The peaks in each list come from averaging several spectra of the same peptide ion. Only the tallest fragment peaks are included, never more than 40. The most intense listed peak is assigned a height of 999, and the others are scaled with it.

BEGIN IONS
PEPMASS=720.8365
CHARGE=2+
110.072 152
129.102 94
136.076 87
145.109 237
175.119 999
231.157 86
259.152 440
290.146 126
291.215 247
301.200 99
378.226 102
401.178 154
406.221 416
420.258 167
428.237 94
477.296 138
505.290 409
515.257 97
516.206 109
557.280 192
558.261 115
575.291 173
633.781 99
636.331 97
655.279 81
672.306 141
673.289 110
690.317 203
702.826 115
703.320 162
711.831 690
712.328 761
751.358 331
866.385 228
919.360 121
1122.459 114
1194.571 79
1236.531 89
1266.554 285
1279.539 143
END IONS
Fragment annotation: y1 +R 175.12; y2 +D 290.15; y4 +ER 575.29; y5 +D 690.32; b1 +[+144.1021]-N 259.15; b2 +F 406.22; b3 +V 505.29; b4 +M 636.33; b5 +D 751.36; b6 +D 866.39; b9 +ERD 1266.55; b9^2+ 633.78; y3-H2O 428.24; y4-H2O 557.28; y4-NH3 558.26; y5-H2O 672.31; y5-NH3 673.29; y7-NH3 919.36; a1 231.16; a2 378.23; a3 477.30; p-H2O^2+ 711.83; p-NH3^2+ 712.33; internal DER 401.18; internal DDER 516.21; whole tag 145.11
Candidates, best first:
1. [+144.1021]-NFVMDDERDR - high
Modifications: an iTRAQ 4-plex tag on the N-terminus | Chemical formula: C56[13C]3H93N18[15N]O21S | Calculated mass: 1439.6585 Da | Cleavages seen: 8 of 9

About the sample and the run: The analysed material came from Plasmodium falciparum. Fragment ions were generated by HCD.